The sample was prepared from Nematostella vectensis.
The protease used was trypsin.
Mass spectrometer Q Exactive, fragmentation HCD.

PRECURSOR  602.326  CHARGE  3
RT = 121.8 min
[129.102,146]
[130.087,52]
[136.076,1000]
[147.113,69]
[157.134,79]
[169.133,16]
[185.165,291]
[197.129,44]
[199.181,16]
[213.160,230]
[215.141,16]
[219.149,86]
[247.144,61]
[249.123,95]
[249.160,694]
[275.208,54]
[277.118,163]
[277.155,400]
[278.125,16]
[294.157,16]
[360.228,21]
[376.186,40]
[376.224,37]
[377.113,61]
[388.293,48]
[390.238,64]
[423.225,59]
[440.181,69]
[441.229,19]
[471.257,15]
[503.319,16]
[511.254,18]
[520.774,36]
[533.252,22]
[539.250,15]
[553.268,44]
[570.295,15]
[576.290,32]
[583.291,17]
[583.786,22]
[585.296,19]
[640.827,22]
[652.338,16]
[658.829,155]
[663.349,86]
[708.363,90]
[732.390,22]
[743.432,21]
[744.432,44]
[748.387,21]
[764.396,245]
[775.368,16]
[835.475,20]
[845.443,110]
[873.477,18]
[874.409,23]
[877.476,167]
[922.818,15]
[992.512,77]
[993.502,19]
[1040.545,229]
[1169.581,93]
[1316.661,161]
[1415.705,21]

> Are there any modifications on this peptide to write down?
Yes, carbamidomethylation on C10.

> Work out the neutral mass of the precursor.
That works out to 1803.956 Da: (m/z − 1.00728) × 3.

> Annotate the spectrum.
147.113 [y1 +K] | 275.208 [y2 +K] | 388.293 [y3 +L] | 503.319 [y4 +D] | 663.349 [y5 +C(cam)] | 764.396 [y6 +T] | 877.476 [y7 +L] | 1040.545 [y8 +Y] | 520.774 [y8++] | 1169.581 [y9 +E] | 585.296 [y9++] | 1316.661 [y10 +F] | 658.829 [y10++] | 1415.705 [y11 +V] | 708.363 [y11++] | 277.155 [b2 +LY] | 390.238 [b3 +L] | 129.102 [y1-H2O] | 130.087 [y1-NH3] | 576.290 [y9-H2O++] | 249.160 [a2] | 185.165 [internal-LV-CO] | 197.129 [internal-LT-H2O] | 213.160 [internal-LV] | 215.141 [internal-LT] | 219.149 [internal-VF-CO] | 247.144 [internal-VF] | 249.123 [internal-FE-CO] | 277.118 [internal-FE] | 360.228 [internal-LVF] | 376.186 [internal-VFE] | 376.224 [internal-YLV] | 377.113 [internal-TC(cam)D] | 440.181 [internal-FEY] | 539.250 [internal-VFEY] | 553.268 [internal-FEYL] | 136.076 [imm Y]

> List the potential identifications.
{"LYLVFEYLTC(cam)DLKK": 0.90}

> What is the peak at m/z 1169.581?
m/z 1169.581: y9, the last 9 residues (EYLTCDLKK), charge 1+.

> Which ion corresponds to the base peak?
The ion at m/z 136.076 is imm Y, corresponding to the immonium ion of tyrosine.

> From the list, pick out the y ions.
y1, y2, y3, y4, y5, y6, y7, y8, y9, y10 and y11.